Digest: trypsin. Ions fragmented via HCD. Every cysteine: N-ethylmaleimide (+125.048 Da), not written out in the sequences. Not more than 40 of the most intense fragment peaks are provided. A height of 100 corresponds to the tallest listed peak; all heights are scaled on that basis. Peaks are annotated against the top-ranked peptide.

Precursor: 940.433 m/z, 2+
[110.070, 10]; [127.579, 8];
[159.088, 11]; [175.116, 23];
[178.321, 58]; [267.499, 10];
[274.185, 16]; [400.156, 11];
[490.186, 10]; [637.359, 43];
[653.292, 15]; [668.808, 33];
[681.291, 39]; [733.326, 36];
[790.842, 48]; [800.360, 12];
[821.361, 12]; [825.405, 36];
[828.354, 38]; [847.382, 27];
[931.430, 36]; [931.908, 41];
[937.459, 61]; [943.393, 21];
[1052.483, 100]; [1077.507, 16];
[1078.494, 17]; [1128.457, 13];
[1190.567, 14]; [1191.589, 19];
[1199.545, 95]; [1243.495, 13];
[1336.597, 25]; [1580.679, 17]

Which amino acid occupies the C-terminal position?
Arginine, written R.

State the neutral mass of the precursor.
It is 1878.851 Da, since (m/z − 1.00728) × 2 gives that value.

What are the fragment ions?
1052.48 = y(9) | 1199.55 = y(10) | 937.46 = y(8) | 790.84 = y(13)^2 | 637.36 = y(5) | 931.91 = parent-NH3^2 | 681.29 = b(5) | 828.35 = b(6) | 733.33 = y(12)^2 | 668.81 = y(11)^2 | 847.38 = y(14)^2 | 1336.60 = y(11) | 175.12 = y(1) | 943.39 = b(7) | 1580.68 = y(13) | 274.19 = y(2) | 653.29 = a(5) | 1243.50 = b(10) | 1128.46 = b(9) | 800.36 = a(6) | 400.16 = int HFN(deam) | 159.09 = immonium W | 110.07 = immonium H

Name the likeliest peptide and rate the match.
WLDEHFN(deam)ANDYSIVR 0.98

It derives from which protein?
Elongation factor 1-gamma 1 (FGENESH: predicted gene_11.40, A0A0K3CL51, Rhodotorula toruloides), residues 286 to 300.